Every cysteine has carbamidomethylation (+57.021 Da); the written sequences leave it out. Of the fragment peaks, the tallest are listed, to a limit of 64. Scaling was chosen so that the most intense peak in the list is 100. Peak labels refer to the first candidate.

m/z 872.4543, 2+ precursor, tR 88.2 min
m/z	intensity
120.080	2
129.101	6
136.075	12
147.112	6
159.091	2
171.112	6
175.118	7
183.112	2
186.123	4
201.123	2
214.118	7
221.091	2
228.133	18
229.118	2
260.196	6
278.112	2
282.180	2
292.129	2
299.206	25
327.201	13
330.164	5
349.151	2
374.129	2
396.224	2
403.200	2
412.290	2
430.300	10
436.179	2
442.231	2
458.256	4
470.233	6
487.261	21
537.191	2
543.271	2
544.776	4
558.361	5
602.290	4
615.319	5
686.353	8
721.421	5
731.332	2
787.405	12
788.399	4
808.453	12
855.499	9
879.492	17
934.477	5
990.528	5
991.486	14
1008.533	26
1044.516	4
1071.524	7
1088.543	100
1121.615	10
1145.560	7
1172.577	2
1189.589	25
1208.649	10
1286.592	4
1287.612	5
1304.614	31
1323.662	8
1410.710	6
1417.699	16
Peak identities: 175.118 (y1 +R); 487.261 (y4 +PNT); 615.319 (y5 +Q); 686.353 (y6 +A); 787.405 (y7 +T); 934.477 (y8 +F); 991.486 (y9 +G); 1088.543 (y10 +P); 544.776 (y10++); 1189.589 (y11 +T); 1304.614 (y12 +D); 1417.699 (y13 +L); 171.112 (b2 +IG); 228.133 (b3 +G); 327.201 (b4 +V); 470.233 (y4-NH3); 1071.524 (y10-NH3); 299.206 (a4); 201.123 (internal LD-CO); 214.118 (internal GGV); 229.118 (internal LD); 330.164 (internal LDT); 602.290 (internal PGFTAQ); 120.080 (imm F)
Ranked matches: {"IGGVLDTPGFTAQPNTR": "firm, 99%"}
Chemical formula: C76H122N22O25; Cleavages seen: 13 of 16; From protein: SRCR domain-containing protein (MEDL_37371, A0A8S3T0M2); Position in protein: 832-848; Residues the ladder does not order: I1-G2, P14-T16
Probably mixed in: YGGGSDSIEASYQGIIK (2+), giving 147.112 (y1); 221.091 (b2); 260.196 (y2); 278.112 (b3); 430.300 (y4); 537.191 (b6); 558.361 (y5); 721.421 (y6); 808.453 (y7); 879.492 (y8); 1008.533 (y9); 1121.615 (y10); 1208.649 (y11); 1410.710 (y13)

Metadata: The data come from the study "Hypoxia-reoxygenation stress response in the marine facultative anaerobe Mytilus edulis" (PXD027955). The sample analysed here came from Mytilus edulis. Conditions of this sample: material: digestive gland mitochondria; extract: phosphoprotein enrichment; treatment: hypoxia-reoxygenation (10 min anoxia, 15 min reoxygenation). Digestion protease: trypsin. MS instrument: Q Exactive.